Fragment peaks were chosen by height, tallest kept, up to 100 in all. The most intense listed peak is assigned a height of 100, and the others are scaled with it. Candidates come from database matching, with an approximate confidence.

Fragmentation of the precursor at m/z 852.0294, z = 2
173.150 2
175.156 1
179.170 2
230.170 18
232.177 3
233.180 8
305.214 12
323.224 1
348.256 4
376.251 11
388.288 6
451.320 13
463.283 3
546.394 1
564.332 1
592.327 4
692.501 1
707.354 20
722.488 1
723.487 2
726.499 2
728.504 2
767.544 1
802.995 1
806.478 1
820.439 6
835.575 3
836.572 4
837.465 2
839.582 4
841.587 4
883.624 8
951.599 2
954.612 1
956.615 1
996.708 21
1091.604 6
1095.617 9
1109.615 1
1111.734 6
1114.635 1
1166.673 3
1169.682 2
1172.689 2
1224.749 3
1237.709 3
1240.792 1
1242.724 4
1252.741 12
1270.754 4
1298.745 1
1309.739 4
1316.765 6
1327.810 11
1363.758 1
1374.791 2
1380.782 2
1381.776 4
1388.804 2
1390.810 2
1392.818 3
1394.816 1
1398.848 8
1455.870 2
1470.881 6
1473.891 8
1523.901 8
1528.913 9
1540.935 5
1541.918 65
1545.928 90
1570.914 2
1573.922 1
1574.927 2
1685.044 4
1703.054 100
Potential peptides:
1. [TMTpro]-ASEDLK[TMTpro]K[TMTpro] 99%
Mods: a TMTpro tag on the N-terminus, a TMTpro tag on K6 and a TMTpro tag on K7
Theoretical neutral mass: 1702.0447 Da
Mass error: -0.2 ppm
Intensity explained: 40%
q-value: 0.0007
Stretches of unproven order: none
Peak identities: whole tag at 305.21 | a(1)+ at 348.26 | b(1)+ at 376.25 | y(1)+ at 451.32 | b(2)+ at 463.28 | a(3)+ at 564.33 | b(3)+ at 592.33 | b(4)+ at 707.35 | b(5)+ at 820.44 | y(2)+ at 883.62 | y(3)+ at 996.71 | y(4)+ at 1111.73 | a(6)+ at 1224.75 | b(6)+ at 1252.74 | y(6)+ at 1327.81 | parent+ at 1703.05

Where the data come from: The biological material was derived from Homo sapiens. enzyme=trypsin. Instrument = Q Exactive HF-X. These are deconvoluted peaks, so an ion of higher charge, the precursor included, can appear at its 1+ m/z.